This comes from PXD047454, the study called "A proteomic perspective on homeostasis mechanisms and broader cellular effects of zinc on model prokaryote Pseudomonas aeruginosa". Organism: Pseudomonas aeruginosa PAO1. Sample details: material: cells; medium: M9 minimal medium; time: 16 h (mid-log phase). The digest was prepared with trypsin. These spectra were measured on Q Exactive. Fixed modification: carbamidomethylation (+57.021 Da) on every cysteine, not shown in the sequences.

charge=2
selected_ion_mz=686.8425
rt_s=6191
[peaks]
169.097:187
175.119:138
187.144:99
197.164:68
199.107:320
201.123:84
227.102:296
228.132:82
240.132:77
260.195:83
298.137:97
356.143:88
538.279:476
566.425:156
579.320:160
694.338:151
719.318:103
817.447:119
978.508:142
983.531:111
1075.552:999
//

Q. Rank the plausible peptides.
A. {"APEPGNLDQLYR": "90%"}

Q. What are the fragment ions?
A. b2 = 169.097, y1 = 175.119, int. PE-CO = 199.107, int. PE = 227.102, int. NL = 228.132, b3 = 298.137, y9^2+ = 538.279, y4 = 579.320, y5 = 694.338, y8 = 978.508, y9 = 1075.552